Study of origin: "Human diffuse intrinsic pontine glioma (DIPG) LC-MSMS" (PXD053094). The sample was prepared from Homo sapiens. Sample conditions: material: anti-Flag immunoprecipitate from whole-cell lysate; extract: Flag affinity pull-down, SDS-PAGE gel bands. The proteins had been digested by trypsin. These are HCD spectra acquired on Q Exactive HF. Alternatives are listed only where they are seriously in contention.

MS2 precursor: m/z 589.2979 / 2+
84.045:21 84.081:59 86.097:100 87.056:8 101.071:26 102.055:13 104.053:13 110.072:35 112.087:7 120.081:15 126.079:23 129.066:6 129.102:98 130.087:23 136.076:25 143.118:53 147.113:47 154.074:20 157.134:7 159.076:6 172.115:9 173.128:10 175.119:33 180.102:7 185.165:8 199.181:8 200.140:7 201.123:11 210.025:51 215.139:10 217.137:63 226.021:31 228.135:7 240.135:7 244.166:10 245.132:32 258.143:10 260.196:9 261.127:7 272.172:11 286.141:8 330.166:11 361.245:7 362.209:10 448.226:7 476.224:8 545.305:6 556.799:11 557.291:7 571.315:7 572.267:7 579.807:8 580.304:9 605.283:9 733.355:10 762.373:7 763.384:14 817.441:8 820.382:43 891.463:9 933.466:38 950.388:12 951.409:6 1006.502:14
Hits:
1. MLLSQNESQK, 0.99
Modifications: none
Theoretical neutral mass: 1176.5809 Da
Precursor error: +0.3 ppm
Bonds covered: 6 of 9
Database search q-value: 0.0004
Source protein: UPF0711 protein C18orf21 (C18orf21, Q32NC0)
Species: Homo sapiens
Measured neutral mass: 1176.581 Da
Residues the ladder does not order: M1-L2, N6-E7, S8-Q9
Fragment annotation:
84.045 21 imm(E-H2O)
84.081 59 imm(K-NH3)
86.097 100 imm(L/I)
87.056 8 imm(N)
101.071 26 imm(Q)
102.055 13 imm(E)
104.053 13 imm(M)
110.072 35 unknown
112.087 7 unknown
120.081 15 unknown
126.079 23 unknown
129.066 6 unknown
129.102 98 y1-H2O
130.087 23 y1-NH3
136.076 25 unknown
143.118 53 unknown
147.113 47 y1
154.074 20 unknown
157.134 7 unknown
159.076 6 unknown
172.115 9 unknown
173.128 10 unknown
175.119 33 unknown
180.102 7 unknown
185.165 8 unknown
199.181 8 unknown
200.140 7 unknown
201.123 11 unknown
210.025 51 unknown
215.139 10 unknown
217.137 63 a2
226.021 31 unknown
228.135 7 unknown
240.135 7 unknown
244.166 10 unknown
245.132 32 b2
258.143 10 y2-NH3
260.196 9 unknown
261.127 7 unknown
272.172 11 unknown
286.141 8 unknown
330.166 11 unknown
361.245 7 unknown
362.209 10 y3
448.226 7 unknown
476.224 8 unknown
545.305 6 unknown
556.799 11 unknown
557.291 7 unknown
571.315 7 unknown
572.267 7 unknown
579.807 8 unknown
580.304 9 unknown
605.283 9 y5
733.355 10 y6
762.373 7 unknown
763.384 14 unknown
817.441 8 unknown
820.382 43 y7
891.463 9 unknown
933.466 38 y8
950.388 12 unknown
951.409 6 unknown
1006.502 14 unknown